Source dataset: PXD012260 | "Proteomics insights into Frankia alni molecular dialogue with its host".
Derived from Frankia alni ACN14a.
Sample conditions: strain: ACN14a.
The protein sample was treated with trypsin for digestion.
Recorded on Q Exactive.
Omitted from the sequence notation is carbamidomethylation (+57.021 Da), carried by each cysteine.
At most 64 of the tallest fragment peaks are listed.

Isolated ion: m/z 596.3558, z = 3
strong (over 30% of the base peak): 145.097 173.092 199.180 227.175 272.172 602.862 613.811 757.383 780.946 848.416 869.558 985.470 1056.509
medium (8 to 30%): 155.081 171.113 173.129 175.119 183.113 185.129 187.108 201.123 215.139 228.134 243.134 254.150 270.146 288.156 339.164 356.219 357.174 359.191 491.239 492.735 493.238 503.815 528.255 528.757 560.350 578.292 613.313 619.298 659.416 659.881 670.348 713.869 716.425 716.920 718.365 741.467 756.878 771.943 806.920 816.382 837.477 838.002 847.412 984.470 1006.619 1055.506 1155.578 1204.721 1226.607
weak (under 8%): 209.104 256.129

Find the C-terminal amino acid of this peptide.
Lysine, written K.

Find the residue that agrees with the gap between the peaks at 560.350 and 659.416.
For a gap of 99.066, the match is valine (V), with residue mass 99.068.

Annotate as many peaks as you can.
y5: 560.350
y6: 659.416
y8: 869.558
y9: 1006.619
y9^2: 503.815
y11: 1204.721
y11^2: 602.862
y12^2: 659.881
y13^2: 716.425
y14^2: 780.946
y15^2: 837.477
b2: 227.175
b3: 356.219
y14-H2O^2: 771.943
a2: 199.180
internal ELN-H2O: 339.164
internal ELN: 357.174
y13^2 M+1: 716.920

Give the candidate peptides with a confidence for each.
ILELNPTHPLVSGLRK (confident, 99%)
Likely also present: ATVSSIAVAHEVQAMGGR (3+), giving b2 173.092, y1 175.119, b4 359.191, y5 491.239, y6 619.298, y7 718.365, y8 847.412, y9 984.470, y10 1055.506